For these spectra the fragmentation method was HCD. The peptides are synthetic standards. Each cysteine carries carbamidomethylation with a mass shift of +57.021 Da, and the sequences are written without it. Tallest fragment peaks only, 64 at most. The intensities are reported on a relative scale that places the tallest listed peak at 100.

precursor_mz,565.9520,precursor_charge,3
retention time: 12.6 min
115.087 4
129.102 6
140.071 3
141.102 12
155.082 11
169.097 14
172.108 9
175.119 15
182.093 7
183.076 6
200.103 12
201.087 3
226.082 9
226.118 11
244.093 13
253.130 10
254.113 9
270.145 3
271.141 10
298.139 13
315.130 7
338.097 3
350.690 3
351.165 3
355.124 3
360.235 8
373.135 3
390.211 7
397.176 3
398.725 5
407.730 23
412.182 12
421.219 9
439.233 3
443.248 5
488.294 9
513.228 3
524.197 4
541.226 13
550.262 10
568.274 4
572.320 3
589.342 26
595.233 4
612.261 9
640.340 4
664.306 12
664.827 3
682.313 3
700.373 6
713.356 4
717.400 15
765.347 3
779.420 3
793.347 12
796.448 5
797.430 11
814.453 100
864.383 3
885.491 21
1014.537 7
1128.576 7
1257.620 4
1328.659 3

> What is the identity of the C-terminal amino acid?
R = arginine.

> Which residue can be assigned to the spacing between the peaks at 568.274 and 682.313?
The residue matching the gap of 114.039 is asparagine (N), residue mass 114.043.

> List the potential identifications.
  QAAPAENEAPQTQGKR	0.99

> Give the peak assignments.
814.453 [y7]; 589.342 [y5]; 407.730 [y7^2]; 885.491 [y8]; 175.119 [y1]; 717.400 [y6]; 169.097 [int AP]; 298.139 [int PAE]; 541.226 [int PAENE]; 244.093 [int EN]; 664.306 [b7-18]; 412.182 [int PAEN]; 141.102 [int AP-28]; 793.347 [b8-18]; 200.103 [b2]; 226.118 [int PQ]; 797.430 [y7-17]; 550.262 [b6-18]; 271.141 [b3]; 253.130 [b3-18]; 612.261 [int PAENEA]; 226.082 [int EN-18]; 488.294 [y4]; 254.113 [b3-17]; 421.219 [b5-18]; 172.108 [a2]; 360.235 [y3]; 1128.576 [y10]; 1014.537 [y9]; 315.130 [int AEN]; 182.093 [b2-18]; 700.373 [y6-17]; 183.076 [b2-17]; 398.725 [y7-18^2]; 443.248 [y8^2]; 796.448 [y7-18]; 640.340 [int PQTQGK]; 713.356 [y13^2]; 1257.620 [y11]; 568.274 [b6]; 682.313 [b7]; 351.165 [b4-17]; 355.124 [int ENE-18]; 864.383 [b9-18]; 350.690 [y6-17^2]; 1328.659 [y12]; 572.320 [y5-17]; 439.233 [b5]; 201.087 [int AE]; 664.827 [y12^2]; 373.135 [int ENE]